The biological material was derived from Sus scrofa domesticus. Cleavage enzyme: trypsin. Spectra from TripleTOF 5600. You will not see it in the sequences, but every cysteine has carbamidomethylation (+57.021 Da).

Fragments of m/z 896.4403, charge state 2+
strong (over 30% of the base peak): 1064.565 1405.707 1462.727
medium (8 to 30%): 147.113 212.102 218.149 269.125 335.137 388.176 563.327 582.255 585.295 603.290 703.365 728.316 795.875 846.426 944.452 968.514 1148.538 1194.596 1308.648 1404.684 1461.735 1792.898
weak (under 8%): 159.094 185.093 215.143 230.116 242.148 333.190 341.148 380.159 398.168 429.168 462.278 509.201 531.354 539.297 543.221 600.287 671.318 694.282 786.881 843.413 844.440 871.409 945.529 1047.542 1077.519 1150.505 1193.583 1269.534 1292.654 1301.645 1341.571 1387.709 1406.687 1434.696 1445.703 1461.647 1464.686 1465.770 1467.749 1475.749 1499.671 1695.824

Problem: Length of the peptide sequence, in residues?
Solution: Residue count: 16.

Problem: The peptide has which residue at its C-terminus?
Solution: Residue: lysine (K).

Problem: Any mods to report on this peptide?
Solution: Nope.

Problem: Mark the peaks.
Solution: y(1) at 147.113 | y(2) at 218.149 | y(4) at 462.278 | y(5) at 563.327 | y(9) at 1064.565 | y(10) at 1193.583 | y(12) at 1404.684 | y(13) at 1461.735 | b(4) at 388.176 | b(7) at 728.316 | b(13) at 1461.647 | y(9)-NH3 at 1047.542 | y(14)-NH3^2+ at 786.881 | b(2)-H2O at 185.093 | b(6)-NH3 at 582.255 | int(GPN) at 269.125 | int(PNE) at 341.148 | int(GPNE) at 398.168 | int(PAFWT) at 603.290 | Imm-W at 159.094

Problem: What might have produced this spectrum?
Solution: TTQGPNEPAFWTMLAK - 99%

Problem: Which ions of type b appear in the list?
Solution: b4, b7 and b13.